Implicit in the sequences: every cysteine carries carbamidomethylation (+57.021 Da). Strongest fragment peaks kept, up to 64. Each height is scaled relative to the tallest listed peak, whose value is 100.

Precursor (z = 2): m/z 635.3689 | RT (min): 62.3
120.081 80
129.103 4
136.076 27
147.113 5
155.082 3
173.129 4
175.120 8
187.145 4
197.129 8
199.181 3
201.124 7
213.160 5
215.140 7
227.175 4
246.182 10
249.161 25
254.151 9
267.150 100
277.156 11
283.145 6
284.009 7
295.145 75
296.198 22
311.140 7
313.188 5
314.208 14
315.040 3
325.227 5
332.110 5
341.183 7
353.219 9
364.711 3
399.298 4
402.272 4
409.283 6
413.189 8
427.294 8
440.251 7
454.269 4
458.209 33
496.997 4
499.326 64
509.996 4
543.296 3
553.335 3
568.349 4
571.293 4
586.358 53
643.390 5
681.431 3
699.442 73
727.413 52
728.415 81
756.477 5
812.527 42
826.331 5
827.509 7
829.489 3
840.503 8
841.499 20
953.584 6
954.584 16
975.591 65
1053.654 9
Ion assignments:
ion	m/z
y1 +K	147.11
y2 +V	246.18
y4 +GV	402.27
y5 +P	499.33
y6 +S	586.36
y7 +I	699.44
y8 +I	812.53
y9 +Y	975.59
b2 +FF	295.15
b3 +Y	458.21
b4 +I	571.29
y1-18	129.10
y6-18	568.35
y7-18	681.43
a2	267.15
a4	543.30
int. PG	155.08
int. IS-28	173.13
int. II-28	199.18
int. IS	201.12
int. II	227.18
int. YI-28	249.16
int. PGV	254.15
int. YI	277.16
int. FY-28	283.15
int. IIS-18	296.20
int. FY	311.14
int. IIS	314.21
int. SPGV	341.18
int. PGVV	353.22
imm. F	120.08
imm. Y	136.08
Match: FFYIISPGVVK
Confidence: secure
Other candidates: n/a
Modified residues: none; Matched intensity: 71%

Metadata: Sampled organism(s): Homo sapiens. Acquired with HCD fragmentation.